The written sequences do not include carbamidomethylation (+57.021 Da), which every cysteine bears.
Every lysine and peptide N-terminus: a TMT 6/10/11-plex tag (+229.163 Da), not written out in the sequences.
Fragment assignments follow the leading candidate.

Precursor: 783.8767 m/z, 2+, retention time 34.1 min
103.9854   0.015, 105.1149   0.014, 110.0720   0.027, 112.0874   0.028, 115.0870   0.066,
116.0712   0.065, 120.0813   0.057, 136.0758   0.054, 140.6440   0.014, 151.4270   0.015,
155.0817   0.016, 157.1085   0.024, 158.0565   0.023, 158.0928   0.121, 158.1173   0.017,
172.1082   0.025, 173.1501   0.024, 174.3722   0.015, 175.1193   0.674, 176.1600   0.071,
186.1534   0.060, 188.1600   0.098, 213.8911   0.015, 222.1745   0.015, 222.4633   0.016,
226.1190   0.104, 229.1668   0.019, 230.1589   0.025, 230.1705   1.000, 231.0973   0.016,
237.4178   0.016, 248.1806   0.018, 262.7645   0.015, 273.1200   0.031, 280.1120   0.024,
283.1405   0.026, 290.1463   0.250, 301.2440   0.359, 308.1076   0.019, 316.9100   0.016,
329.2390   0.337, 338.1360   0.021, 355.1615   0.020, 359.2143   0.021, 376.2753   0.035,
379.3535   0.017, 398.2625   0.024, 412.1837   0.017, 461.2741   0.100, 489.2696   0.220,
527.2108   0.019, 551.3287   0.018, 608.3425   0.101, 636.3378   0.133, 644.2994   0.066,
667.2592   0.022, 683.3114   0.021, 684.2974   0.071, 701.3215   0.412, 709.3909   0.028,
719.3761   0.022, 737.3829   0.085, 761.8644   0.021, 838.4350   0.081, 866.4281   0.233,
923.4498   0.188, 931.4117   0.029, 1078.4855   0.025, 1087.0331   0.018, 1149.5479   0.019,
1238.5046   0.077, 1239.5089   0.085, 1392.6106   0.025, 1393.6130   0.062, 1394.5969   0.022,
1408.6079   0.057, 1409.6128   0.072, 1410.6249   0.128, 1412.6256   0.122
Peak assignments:
imm. R-NH3	112.09
imm. F	120.08
int GP	155.08
y1-H2O	157.11
y1-NH3	158.09
y1	175.12
int PQ	226.12
tag ion	230.17
int TE	231.10
y2-NH3	273.12
int CF-CO	280.11
int GPQ	283.14
y2	290.15
a1	301.24
int CF	308.11
b1	329.24
int PQE	355.16
int EGPQ	412.18
a2	461.27
b2	489.27
a3	608.34
b3	636.34
y5	644.30
y6-H2O	683.31
y6-NH3	684.30
y6	701.32
a4	709.39
b4-H2O	719.38
b4	737.38
a5	838.44
b5	866.43
b6	923.45
y8	931.41
y9	1078.49
y10	1238.50
y10 M+1	1239.51
Suggested sequence: VCFTEGPQEDR
Estimated confidence: 99%
Alternative assignments: -
PTMs: only the fixed ones; Formula: C63[13C]4H104N17[15N]O23S; Error: +2.6 ppm; Matched intensity: 78%; Backbone bonds with an ion: 8 of 10; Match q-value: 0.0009; Taxon: Mus musculus; Precursor neutral mass: 1565.739 Da; Order taken from the database: P7-E9

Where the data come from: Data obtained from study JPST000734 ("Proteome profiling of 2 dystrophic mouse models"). The origin of the sample is Mus musculus. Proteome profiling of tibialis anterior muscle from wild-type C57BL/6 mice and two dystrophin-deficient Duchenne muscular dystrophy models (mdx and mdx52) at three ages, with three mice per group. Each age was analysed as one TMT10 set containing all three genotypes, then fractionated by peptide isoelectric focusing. Enzyme: trypsin. Spectra were acquired by HCD fragmentation; the instrument was Q Exactive.